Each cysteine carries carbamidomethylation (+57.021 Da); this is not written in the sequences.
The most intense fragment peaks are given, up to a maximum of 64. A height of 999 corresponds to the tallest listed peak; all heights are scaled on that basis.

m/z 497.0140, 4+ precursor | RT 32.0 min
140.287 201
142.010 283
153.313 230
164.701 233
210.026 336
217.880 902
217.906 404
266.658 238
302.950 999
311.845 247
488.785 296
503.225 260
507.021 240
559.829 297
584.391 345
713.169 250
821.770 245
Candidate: HQPASASSTAASPAHPAKLR
Certainty: 60%
Competing matches: none in contention
Measured neutral mass: 1984.027 Da
Identified fragments:
y9^2 488.785
y11^2 559.829
y5 584.391

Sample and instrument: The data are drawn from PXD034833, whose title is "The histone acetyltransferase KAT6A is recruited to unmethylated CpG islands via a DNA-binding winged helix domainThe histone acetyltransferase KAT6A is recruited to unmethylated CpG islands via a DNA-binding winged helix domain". This sample is of Homo sapiens origin. Affinity purification–mass spectrometry to identify interaction partners of the histone acetyltransferase KAT6A. FLAG-HA-tagged wild-type KAT6A, a winged helix WH1 KQ-AA DNA-binding mutant and a FLAG-HA-GFP control were stably expressed in HEK293 cells and immunoprecipitated, in biological triplicates. Recorded for this sample: strain: HEK293; material: cells; extract: FLAG immunoprecipitation. The digesting enzyme was trypsin. Data were collected with HCD fragmentation on Q Exactive HF.